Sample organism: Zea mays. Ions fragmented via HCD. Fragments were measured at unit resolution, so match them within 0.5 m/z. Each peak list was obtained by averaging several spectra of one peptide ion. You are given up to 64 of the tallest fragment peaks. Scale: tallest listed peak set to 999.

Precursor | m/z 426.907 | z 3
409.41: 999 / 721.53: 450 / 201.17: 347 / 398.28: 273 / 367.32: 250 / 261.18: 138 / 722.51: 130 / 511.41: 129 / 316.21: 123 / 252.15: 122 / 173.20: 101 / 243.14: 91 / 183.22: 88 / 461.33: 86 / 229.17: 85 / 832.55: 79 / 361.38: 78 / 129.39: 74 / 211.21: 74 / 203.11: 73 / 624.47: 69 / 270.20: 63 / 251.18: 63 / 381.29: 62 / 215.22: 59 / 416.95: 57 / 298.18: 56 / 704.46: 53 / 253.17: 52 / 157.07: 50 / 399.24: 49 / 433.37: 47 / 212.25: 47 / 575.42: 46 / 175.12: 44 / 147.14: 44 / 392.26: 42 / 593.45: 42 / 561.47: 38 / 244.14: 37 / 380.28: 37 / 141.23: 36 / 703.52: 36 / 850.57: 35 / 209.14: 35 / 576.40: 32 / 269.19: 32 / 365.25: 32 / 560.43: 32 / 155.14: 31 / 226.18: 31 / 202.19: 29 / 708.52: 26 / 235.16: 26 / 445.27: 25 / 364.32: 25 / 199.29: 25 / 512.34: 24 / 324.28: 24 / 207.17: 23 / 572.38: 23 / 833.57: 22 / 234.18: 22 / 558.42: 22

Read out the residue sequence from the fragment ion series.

Precursor at m/z 426.907 and 3+, hence neutral mass 1277.699 Da.

y series, read from the C-terminus, beginning at water plus a proton (19.018):
y1 147.14: +128.12 = K/Q
y2 261.18: +114.04 = N
y3 398.28: +137.10 = H
y4 511.41: +113.13 = L/I
y5 624.47: +113.06 = L/I
y6 721.53: +97.06 = P
y7 850.57: +129.04 = E
MH+ - last y ion: 428.14 = an unresolved gap

b ladder, starting at 1.007 for a proton, read from the N-terminus:
b2 201.17: +200.16 = a mass that would fit A + E, or C + P, or L/I + S, or T + V
b3 316.21: +115.04 = D

From b 316.21, y 850.57 and the neutral mass: 112.93 = L/I

Together the steps give {200.16}DLEPLLHN(K/Q), with each open stretch written as its mass. L stands for leucine or isoleucine, which have the same mass.

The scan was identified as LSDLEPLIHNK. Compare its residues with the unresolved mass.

LS weighs 200.116, for the gap of 200.16.
Total: 1277.698 Da calculated, 1277.699 Da from the precursor.

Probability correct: 99%
Fragment ions:
m/z 721.53: y6
m/z 201.17: b2
m/z 398.28: y3
m/z 261.18: y2
m/z 722.51: y6 13C
m/z 511.41: y4
m/z 316.21: b3
m/z 173.20: a2
m/z 243.14: y2-H2O
m/z 183.22: b2-H2O
m/z 361.38: y6++
m/z 624.47: y5
m/z 381.29: y3-NH3
m/z 298.18: b3-H2O
m/z 399.24: y3 13C
m/z 147.14: y1
m/z 380.28: y3-H2O
m/z 850.57: y7
m/z 512.34: y4 13C